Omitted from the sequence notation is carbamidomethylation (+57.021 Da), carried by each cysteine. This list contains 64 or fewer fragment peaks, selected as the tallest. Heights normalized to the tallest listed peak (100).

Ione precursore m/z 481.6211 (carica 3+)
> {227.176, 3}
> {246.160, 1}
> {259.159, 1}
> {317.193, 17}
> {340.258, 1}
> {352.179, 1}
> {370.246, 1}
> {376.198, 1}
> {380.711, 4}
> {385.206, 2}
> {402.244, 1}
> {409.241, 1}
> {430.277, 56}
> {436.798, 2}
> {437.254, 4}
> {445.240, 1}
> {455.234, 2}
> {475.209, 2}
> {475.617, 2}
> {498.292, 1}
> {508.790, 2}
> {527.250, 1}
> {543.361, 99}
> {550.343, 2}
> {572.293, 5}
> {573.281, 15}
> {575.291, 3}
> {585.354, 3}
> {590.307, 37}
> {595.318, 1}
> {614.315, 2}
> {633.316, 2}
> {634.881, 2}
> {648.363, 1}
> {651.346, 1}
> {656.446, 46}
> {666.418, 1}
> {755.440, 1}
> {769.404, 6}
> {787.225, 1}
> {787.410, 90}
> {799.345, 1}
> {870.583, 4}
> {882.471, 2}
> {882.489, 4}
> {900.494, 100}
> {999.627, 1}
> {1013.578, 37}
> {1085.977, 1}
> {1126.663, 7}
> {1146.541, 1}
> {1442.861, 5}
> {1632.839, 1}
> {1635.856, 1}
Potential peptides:
- RTWEK[hydroxyisobutyryl]LLLAAR (high)
Molecular formula: C66H111N19O17
Share of listed intensity explained: 83%
Backbone bonds with an ion: 8 of 10
What each peak is: [(900.494, "b6"), (543.361, "y5"), (787.410, "b5"), (430.277, "y4"), (656.446, "y6"), (1013.578, "b7"), (317.193, "y3"), (573.281, "b4"), (1126.663, "b8"), (769.404, "b5-18"), (870.583, "y7"), (882.489, "b6-18"), (227.176, "internal LL"), (385.206, "b5-18^2"), (475.617, "parent-18^3"), (634.881, "b10^2"), (246.160, "y2"), (340.258, "internal LLL"), (498.292, "b7-18^2"), (999.627, "y8")]

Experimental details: The biological source of the sample is Mus musculus. Recorded for this sample: material: kidney. Digestion was done with trypsin. Recorded on timsTOF Pro. Where isotope peaks gave a fragment's charge, it was converted to its singly charged m/z.